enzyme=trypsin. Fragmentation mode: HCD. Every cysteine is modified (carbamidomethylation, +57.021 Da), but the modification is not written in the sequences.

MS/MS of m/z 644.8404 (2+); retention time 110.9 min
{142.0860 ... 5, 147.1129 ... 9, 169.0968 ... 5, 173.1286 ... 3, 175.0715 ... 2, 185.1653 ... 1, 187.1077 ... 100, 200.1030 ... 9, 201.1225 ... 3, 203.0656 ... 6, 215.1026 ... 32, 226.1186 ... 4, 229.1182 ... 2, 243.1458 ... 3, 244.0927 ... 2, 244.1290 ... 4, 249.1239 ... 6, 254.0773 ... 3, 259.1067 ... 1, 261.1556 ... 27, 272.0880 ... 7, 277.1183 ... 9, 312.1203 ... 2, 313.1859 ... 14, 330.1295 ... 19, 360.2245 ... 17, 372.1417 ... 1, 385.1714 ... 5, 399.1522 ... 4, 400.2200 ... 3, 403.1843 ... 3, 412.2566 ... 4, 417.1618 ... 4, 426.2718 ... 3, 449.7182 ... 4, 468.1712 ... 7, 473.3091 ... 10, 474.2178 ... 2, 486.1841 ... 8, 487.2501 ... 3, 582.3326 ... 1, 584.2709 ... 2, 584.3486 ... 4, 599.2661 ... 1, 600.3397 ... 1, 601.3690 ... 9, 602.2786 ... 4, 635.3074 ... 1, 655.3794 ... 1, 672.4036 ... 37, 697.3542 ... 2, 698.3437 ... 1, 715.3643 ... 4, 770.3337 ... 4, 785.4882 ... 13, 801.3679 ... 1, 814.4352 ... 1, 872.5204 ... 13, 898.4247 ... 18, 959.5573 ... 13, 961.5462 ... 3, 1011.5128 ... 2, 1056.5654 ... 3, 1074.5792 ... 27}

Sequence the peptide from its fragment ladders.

The precursor appears at m/z 644.8404 with charge 2+; its neutral mass is 1287.666 Da.

y series read C-terminus first; origin at water plus a proton (19.018):
y1 147.1129: +128.0951 = K
y2 261.1556: +114.0427 = N
y3 360.2245: +99.0689 = V
y4 473.3091: +113.0846 = L/I
y5 601.3690: +128.0599 = Q
y6 672.4036: +71.0346 = A
y7 785.4882: +113.0846 = L/I
y8 872.5204: +87.0322 = S
y9 959.5573: +87.0369 = S
y10 1074.5792: +115.0219 = D
From: last y ion; to: whole peptide (MH+); difference: 214.09 = a gap that may be D + V (this step gives no order)

b series read N-terminus first; origin at a proton (1.007):
b2 215.1026: +214.0953 = a gap that may be D + V (this step gives no order)
b3 330.1295: +115.0269 = D
b4 417.1618: +87.0323 = S

What the steps support is {214.0953}DSSLAQLVNK; they leave the rest open. Mass does not tell L from I, so L stands for either.

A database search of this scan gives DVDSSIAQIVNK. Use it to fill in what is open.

DV accounts for the 214.0953 gap (calc. 214.095).
The whole peptide comes to 1287.667 Da, against 1287.666 measured.

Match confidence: very high, 99%
Fragment annotation: 147.1129 y1, 173.1286 int SI-CO, 175.0715 int SS, 187.1077 a2, 200.1030 int AQ, 201.1225 int SI, 203.0656 int DS, 215.1026 b2, 243.1458 y2-H2O, 244.1290 y2-NH3, 261.1556 y2, 312.1203 b3-H2O, 313.1859 int IAQ, 330.1295 b3, 360.2245 y3, 399.1522 b4-H2O, 400.2200 int SIAQ, 403.1843 int DSSI, 412.2566 int AQIV, 417.1618 b4, 426.2718 int IAQI, 473.3091 y4, 486.1841 b5-H2O, 599.2661 b6-H2O, 601.3690 y5, 655.3794 y6-NH3, 672.4036 y6, 785.4882 y7, 872.5204 y8, 959.5573 y9, 1056.5654 y10-H2O, 1074.5792 y10